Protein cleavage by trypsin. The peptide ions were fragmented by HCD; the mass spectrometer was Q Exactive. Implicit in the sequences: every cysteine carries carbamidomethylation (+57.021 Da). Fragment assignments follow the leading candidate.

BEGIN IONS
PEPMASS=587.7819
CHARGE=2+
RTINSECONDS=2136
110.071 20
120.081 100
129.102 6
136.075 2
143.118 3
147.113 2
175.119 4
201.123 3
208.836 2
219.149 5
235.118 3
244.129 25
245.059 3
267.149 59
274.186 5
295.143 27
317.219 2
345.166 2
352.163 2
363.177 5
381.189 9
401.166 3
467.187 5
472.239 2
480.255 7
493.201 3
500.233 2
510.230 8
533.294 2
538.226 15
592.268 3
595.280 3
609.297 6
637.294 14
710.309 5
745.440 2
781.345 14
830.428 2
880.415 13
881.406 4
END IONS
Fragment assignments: 244.129 y2 +PQ; 381.189 y3 +H; 480.255 y4 +V; 595.280 y5 +D; 710.309 y6 +D; 781.345 y7 +A; 880.415 y8 +V; 295.143 b2 +FF; 363.177 y3-H2O; 267.149 a2; 235.118 HP internal; 352.163 DVH internal; 401.166 VADD internal; 467.187 DDVH internal; 110.071 immonium H; 120.081 immonium F
Assignment: FFVADDVHPQ - 99%
PTMs: none
Calculated monoisotopic mass: 1173.5455 Da
Bond coverage: 7 of 9
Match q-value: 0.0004
Precursor neutral mass: 1173.549 Da
Cleavage: one end was not made by the enzyme